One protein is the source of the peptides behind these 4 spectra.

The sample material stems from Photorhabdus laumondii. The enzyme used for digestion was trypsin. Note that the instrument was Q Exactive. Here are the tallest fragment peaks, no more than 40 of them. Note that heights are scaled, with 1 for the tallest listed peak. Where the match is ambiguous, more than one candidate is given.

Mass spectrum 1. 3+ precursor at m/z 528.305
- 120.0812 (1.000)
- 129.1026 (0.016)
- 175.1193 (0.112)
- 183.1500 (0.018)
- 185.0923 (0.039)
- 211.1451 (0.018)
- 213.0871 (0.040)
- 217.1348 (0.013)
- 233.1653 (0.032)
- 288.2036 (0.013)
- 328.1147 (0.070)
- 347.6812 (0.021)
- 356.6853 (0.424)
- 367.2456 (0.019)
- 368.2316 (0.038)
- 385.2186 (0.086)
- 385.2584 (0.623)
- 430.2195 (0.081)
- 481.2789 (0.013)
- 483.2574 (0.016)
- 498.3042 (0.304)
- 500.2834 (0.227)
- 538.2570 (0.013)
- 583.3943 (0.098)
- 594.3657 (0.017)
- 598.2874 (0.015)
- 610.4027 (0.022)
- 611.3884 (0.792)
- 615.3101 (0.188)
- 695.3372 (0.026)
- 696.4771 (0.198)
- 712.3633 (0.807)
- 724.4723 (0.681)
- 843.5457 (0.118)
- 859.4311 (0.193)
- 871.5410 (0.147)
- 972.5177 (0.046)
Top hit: RIDLIIFPDDPLR
How sure: very high, 99%
Assigned peaks:
immonium F	120.08
y1	175.12
internal PL-CO	183.15
internal PD-CO	185.09
internal PL	211.15
internal PD	213.09
y2	288.20
internal PDD	328.11
y6-H2O(2+)	347.68
y6(2+)	356.69
y3-H2O	367.25
y3-NH3	368.23
b3	385.22
y3	385.26
y7(2+)	430.22
b4-NH3	481.28
y4-NH3	483.26
b4	498.30
y4	500.28
internal PDDPL	538.26
a5	583.39
b5-NH3	594.37
y5-NH3	598.29
b5	611.39
y5	615.31
y6-NH3	695.34
a6	696.48
y6	712.36
b6	724.47
a7	843.55
y7	859.43
b7	871.54
y8	972.52

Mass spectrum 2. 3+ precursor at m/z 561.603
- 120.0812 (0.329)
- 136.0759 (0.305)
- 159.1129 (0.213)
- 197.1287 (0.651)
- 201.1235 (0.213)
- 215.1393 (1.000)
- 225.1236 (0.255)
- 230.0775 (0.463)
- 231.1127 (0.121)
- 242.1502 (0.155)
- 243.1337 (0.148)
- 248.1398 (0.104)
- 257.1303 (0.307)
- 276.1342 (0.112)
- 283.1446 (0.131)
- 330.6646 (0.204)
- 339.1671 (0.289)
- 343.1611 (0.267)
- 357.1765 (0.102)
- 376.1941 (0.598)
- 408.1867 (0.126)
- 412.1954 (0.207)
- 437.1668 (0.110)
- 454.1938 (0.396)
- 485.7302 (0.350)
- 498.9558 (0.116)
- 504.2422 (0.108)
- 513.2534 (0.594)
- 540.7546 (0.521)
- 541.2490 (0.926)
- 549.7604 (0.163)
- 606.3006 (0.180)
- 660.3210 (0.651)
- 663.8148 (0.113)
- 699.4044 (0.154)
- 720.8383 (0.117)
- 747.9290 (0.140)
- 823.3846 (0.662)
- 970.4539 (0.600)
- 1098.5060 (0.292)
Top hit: ELNDIQFYFHGSGR
How sure: very high, 99%
Assigned peaks:
immonium F	120.08
immonium Y	136.08
a2	215.14
b2-H2O	225.12
internal ND	230.08
internal IQ	242.15
b2	243.13
internal QF-CO	248.14
y5(2+)	257.13
internal QF	276.13
y6(2+)	330.66
b3-H2O	339.17
internal LND	343.16
b3	357.18
y4	376.19
y7(2+)	412.20
b4-H2O	454.19
y8(2+)	485.73
internal DIQF	504.24
y5	513.25
y9-H2O(2+)	540.75
y9-NH3(2+)	541.25
y9(2+)	549.76
y10(2+)	606.30
y6	660.32
y11(2+)	663.81
y12(2+)	720.84
y7	823.38
y8	970.45
y9	1098.51

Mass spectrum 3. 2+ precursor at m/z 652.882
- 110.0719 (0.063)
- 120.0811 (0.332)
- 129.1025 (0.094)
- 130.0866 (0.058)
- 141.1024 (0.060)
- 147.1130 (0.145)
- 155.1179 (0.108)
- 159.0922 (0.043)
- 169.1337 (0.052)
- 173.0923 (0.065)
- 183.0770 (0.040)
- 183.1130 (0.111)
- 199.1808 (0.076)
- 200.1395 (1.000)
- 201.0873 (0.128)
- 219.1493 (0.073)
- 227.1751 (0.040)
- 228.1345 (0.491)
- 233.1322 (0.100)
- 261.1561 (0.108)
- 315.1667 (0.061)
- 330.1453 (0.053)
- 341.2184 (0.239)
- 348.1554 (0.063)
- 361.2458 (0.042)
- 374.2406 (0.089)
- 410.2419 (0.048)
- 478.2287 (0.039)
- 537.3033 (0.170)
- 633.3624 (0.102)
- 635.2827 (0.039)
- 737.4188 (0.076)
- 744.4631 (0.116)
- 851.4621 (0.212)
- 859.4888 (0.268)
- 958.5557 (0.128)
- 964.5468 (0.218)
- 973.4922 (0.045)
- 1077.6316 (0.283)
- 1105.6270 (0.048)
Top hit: NILLNSIYLNK
How sure: very high, 99%
Assigned peaks:
y1-H2O	129.10
y1-NH3	130.09
y1	147.11
internal IL-CO	199.18
a2	200.14
internal IL	227.18
b2	228.13
y2	261.16
internal LNS	315.17
b3	341.22
y3	374.24
internal NSIY	478.23
y4	537.30
y5-NH3	633.36
y6	737.42
y7	851.46
y8	964.55
y9	1077.63

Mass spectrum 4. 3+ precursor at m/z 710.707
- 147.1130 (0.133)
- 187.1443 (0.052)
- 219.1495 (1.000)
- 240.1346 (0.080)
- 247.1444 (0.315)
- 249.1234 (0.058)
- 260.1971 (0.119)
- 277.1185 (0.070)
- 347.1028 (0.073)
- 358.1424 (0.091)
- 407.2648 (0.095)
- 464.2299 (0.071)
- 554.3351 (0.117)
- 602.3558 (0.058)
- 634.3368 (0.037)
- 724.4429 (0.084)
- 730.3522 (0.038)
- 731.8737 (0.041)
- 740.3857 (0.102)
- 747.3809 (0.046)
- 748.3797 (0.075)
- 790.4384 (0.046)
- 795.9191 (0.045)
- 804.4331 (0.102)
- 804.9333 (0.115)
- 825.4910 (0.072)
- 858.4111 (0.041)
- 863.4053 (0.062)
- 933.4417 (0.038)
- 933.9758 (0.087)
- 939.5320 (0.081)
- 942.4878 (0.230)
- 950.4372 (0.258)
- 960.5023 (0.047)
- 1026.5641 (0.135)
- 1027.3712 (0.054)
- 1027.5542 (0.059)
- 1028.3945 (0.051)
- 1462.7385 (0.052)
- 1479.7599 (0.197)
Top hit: FVFEKPNNQSNTGIFFLK
How sure: very high, 99%
Assigned peaks:
y1	147.11
a2	219.15
b2	247.14
internal FE-CO	249.12
y2	260.20
internal FE	277.12
y3	407.26
y4	554.34
y6	724.44
y13-NH3(2+)	731.87
y13(2+)	740.39
y14-NH3(2+)	795.92
y14(2+)	804.43
y14(2+) M+1	804.93
y7	825.49
y16-NH3(2+)	933.98
y8	939.53
y16(2+)	942.49
y9	1026.56
y9 M+1	1027.55
y13-NH3	1462.74
y13	1479.76

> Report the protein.
Glycosyl transferase family 1 domain-containing protein (GPY51_07105, A0A6L9JLJ5).

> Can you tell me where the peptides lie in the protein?
FVFEKPNNQSNTGIFFLK (3-20), RIDLIIFPDDPLR (67-79), ELNDIQFYFHGSGR (193-206), NILLNSIYLNK (253-263).

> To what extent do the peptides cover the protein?
56 of 333 residues; coverage 17%.